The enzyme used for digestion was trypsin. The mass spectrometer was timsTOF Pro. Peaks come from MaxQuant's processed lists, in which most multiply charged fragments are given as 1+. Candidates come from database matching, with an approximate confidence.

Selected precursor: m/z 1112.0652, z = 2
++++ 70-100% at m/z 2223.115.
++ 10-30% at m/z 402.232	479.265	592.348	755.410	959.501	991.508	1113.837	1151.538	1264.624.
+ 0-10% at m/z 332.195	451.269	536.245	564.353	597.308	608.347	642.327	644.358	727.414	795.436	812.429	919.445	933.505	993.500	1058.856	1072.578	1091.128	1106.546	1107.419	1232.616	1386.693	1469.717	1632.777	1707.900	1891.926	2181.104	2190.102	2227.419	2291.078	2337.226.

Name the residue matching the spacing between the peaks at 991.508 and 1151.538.
The observed gap, 160.030, agrees with the residue mass of cysteine (C) with carbamidomethylation, 160.031.

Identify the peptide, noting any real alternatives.
IFAFLYGFLC[Carbamidomethyl]PSYELPGTK (0.99)

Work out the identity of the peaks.
2223.115 (p), 479.265 (b4), 991.508 (y9), 755.410 (b6), 402.232 (y4), 1151.538 (y10), 959.501 (b8), 592.348 (b5), 1264.624 (y11), 1072.578 (b9), 1232.616 (b10), 564.353 (a5), 451.269 (a4), 812.429 (b7), 644.358 (y6), 727.414 (a6), 332.195 (b3), 1891.926 (y16)

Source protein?
Kinetochore protein NDC80 homolog (Ndc80, Q9D0F1), residues 128 to 146.

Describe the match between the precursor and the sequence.
The deviation from the calculated m/z of 1112.0634 is +1.6 ppm.

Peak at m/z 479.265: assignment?
Ion: b4. m/z: 479.265. Corresponds to the first 4 residues (IFAF), charge 1+.